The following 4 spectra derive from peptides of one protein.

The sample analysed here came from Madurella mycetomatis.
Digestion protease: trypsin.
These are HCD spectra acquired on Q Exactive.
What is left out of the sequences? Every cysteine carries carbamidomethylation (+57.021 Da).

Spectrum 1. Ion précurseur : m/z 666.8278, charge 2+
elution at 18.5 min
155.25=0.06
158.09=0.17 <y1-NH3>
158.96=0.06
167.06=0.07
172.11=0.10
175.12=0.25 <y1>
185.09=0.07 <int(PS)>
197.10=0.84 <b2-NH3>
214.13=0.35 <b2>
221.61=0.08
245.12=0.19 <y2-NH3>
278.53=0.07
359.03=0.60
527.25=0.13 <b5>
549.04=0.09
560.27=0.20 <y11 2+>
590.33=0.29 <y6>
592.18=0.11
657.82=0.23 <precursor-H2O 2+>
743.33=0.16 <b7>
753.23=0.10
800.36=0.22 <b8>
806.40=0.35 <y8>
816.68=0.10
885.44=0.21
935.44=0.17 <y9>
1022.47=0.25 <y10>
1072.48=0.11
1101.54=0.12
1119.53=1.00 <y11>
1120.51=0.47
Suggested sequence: GRPSESEGLSASR
Confidence: very strong
Runners-up: nothing close

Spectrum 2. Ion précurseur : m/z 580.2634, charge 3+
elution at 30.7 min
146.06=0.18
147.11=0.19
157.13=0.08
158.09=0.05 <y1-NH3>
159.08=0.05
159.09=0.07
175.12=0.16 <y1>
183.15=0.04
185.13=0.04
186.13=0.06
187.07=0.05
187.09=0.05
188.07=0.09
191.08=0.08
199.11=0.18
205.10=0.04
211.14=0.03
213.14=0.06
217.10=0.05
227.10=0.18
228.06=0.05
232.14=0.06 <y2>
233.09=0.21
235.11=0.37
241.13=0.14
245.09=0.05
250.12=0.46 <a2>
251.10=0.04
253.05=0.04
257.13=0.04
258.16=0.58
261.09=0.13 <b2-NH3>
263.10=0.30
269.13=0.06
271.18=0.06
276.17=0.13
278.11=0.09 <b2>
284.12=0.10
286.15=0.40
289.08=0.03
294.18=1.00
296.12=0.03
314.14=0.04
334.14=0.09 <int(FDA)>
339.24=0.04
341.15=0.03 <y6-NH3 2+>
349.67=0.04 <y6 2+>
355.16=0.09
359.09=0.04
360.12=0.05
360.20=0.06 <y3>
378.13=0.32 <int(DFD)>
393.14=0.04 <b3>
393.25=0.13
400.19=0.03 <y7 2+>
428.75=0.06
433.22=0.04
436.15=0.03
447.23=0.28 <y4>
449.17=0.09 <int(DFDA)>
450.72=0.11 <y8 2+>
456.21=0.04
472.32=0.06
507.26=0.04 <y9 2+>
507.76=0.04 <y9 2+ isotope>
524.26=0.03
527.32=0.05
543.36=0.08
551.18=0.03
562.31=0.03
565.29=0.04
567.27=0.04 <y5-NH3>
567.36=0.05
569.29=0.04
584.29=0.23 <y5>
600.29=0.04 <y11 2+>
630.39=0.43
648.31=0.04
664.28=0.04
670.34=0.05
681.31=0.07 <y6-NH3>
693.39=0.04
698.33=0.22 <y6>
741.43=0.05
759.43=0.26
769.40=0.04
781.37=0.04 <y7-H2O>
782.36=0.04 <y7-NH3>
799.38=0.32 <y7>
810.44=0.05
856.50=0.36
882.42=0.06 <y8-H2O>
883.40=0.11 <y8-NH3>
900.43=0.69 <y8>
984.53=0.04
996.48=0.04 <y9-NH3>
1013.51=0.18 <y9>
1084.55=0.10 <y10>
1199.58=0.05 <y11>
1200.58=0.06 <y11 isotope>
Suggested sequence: NYDFDAITTNHSQGR
Confidence: very strong
Runners-up: nothing close
Looks chimeric with: STKPLPEGAPESAAIIR (3+), giving y4 = 472.32, b5 = 527.32, y5 = 543.36, y6 = 630.39, y7 = 759.43, b8 = 810.44

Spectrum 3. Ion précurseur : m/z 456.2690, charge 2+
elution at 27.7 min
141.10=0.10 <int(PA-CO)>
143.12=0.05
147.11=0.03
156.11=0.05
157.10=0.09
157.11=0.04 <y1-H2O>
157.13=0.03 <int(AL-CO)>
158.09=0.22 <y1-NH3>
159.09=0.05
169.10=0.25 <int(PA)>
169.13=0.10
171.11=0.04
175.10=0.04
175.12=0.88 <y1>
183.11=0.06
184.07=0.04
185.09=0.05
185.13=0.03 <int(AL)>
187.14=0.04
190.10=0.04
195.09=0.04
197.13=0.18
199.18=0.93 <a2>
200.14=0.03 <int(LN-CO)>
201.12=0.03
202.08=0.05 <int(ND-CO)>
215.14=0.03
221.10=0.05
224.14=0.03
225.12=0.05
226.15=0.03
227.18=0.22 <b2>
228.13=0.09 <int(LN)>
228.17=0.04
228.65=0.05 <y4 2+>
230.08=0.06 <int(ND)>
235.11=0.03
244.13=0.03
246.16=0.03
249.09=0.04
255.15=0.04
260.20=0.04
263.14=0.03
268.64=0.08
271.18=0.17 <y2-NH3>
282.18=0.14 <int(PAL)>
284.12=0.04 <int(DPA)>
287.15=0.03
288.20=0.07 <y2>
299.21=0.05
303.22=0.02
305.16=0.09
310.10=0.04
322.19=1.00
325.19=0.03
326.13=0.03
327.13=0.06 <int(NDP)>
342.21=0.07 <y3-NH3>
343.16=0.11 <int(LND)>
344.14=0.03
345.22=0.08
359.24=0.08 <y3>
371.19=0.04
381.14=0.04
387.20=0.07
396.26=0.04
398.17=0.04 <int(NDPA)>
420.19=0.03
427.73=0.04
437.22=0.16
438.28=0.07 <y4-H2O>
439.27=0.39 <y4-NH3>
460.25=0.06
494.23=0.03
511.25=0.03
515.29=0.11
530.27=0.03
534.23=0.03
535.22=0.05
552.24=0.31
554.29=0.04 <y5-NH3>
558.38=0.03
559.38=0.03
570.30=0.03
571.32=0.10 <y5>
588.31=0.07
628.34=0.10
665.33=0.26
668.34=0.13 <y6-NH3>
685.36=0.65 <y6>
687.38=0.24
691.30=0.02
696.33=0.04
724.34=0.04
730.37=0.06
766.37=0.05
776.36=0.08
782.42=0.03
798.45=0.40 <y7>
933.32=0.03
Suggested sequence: ILNDPALR
Confidence: very strong
Runners-up: nothing close

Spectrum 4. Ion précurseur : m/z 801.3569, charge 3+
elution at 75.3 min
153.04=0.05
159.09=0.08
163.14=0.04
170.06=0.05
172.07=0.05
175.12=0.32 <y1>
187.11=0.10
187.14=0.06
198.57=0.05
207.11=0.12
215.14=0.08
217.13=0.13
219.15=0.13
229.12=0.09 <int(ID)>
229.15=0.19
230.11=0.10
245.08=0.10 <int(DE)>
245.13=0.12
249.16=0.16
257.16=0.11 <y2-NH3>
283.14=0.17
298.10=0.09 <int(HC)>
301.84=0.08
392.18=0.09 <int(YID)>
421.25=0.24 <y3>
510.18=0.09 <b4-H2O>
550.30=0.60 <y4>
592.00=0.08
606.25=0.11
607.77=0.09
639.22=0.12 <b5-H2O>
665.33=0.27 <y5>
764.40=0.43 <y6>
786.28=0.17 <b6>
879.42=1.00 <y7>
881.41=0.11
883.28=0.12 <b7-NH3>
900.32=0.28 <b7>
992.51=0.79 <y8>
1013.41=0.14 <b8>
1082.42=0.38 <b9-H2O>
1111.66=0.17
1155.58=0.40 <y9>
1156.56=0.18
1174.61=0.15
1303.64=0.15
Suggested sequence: ETHCEENLSFYIDVDEFVR
Confidence: very strong
Runners-up: nothing close

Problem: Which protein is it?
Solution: Developmental regulator flbA (MMYC01_208962, A0A175VRL4).

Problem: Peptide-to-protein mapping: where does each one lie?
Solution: GRPSESEGLSASR (489-501), ILNDPALR (517-524), ETHCEENLSFYIDVDEFVR (533-551), NYDFDAITTNHSQGR (662-676).

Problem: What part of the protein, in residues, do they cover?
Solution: Coverage: 55 of 688 residues, 8%.